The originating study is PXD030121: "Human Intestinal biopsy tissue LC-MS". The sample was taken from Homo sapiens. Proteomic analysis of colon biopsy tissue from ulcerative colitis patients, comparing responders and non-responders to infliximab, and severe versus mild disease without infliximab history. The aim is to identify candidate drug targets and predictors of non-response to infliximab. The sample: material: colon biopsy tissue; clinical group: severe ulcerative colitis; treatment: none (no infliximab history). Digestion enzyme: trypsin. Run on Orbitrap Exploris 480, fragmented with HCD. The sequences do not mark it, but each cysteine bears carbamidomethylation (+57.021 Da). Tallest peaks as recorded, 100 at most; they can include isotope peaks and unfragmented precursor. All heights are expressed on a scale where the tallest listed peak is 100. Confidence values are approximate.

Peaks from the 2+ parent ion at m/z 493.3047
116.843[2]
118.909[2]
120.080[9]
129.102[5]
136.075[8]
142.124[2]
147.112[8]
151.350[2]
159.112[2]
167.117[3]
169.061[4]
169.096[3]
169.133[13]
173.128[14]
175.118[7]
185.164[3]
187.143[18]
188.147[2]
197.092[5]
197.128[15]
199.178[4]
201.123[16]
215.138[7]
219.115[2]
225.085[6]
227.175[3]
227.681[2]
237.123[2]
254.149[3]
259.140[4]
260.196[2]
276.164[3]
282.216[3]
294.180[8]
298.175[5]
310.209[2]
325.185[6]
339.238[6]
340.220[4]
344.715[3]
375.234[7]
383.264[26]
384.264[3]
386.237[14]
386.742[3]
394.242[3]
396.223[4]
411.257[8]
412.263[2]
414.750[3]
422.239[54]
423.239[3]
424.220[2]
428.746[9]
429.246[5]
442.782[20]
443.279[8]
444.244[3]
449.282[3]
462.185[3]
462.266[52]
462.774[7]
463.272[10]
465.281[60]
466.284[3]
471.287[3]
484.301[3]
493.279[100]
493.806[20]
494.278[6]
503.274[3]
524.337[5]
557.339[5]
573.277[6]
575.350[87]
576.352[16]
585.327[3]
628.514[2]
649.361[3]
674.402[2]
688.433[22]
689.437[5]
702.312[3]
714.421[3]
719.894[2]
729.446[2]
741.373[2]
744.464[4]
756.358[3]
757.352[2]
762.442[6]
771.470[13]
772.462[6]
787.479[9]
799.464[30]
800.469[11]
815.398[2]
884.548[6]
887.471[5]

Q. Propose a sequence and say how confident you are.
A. TLT(-18.01)LLSVTR
Conf.: 0.90

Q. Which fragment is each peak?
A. y1 = 175.118, y2 = 276.164, y3 = 375.234, y4 = 462.266, y5 = 575.350, y6 = 688.433, y6(2+) = 344.715, y7 = 771.470, y7(2+) = 386.237, y8 = 884.548, y8(2+) = 442.782, b2 = 215.138, b3 = 298.175, b4 = 411.257, b5 = 524.337, y2-NH3 = 259.140, y5-H2O = 557.339, b2-H2O = 197.128, a2 = 187.143, a4 = 383.264, precursor-H2O(2+) = 484.301, internal LS-CO = 173.128, internal LL-CO = 199.178, internal LS = 201.123, internal LL = 227.175, internal LT(-18.01)L = 310.209, a2+i = 188.147, a4+i = 384.264, y7(2+)+i = 386.742, b4+i = 412.263, y4+i = 463.272, y5+i = 576.352, y6+i = 689.437

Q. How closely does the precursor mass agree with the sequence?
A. m/z (calc) = 493.3057; error = -2.0 ppm.

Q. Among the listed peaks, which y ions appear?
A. y1, y2, y3, y4, y5, y6, y7 and y8.

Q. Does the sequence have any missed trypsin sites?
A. No missed cleavages.

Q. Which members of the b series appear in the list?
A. b2, b3, b4 and b5.